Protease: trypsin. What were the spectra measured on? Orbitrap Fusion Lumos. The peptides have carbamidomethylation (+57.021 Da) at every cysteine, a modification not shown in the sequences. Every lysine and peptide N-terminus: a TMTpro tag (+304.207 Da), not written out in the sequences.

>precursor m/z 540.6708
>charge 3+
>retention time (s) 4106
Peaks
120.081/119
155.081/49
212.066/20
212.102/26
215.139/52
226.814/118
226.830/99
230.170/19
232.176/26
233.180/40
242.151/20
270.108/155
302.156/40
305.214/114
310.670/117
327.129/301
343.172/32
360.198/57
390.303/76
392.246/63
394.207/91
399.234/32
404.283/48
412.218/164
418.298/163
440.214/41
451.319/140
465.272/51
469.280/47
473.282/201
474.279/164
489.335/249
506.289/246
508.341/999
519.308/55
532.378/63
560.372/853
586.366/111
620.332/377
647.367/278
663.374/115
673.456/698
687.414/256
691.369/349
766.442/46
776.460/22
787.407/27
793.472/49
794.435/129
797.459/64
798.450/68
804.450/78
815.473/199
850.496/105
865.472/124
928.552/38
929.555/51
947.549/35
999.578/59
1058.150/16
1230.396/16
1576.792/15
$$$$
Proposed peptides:
* IAAIPGDGIGK - almost certain
PTMs: only the fixed ones | Monoisotopic mass: 1618.9903 Da | Matched intensity: 52% | Bonds covered: 9 of 10 | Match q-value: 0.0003 | Measured neutral mass: 1618.991 Da
Fragment ions: 508.341 -> y_2, 560.372 -> b_3, 673.456 -> b_4, 327.129 -> PGDG internal, 489.335 -> b_2, 474.279 -> y_7^2+, 418.298 -> b_1, 270.108 -> PGD internal, 451.319 -> y_1, 305.214 -> intact tag, 850.496 -> y_6, 390.303 -> a_1, 532.378 -> a_3, 999.578 -> b_8, 465.272 -> y_7-18^2+, 793.472 -> y_5, 155.081 -> PG internal, 440.214 -> PGDGI internal, 947.549 -> y_7
Further peaks fit a co-eluting peptide: SNNALQTIINAR/3 at m/z 540.31, with 360.198 -> y_3, 473.282 -> y_4, 506.289 -> b_2, 586.366 -> y_5, 620.332 -> b_3, 687.414 -> y_6, 691.369 -> b_4, 804.450 -> b_5, 815.473 -> y_7, 928.552 -> y_8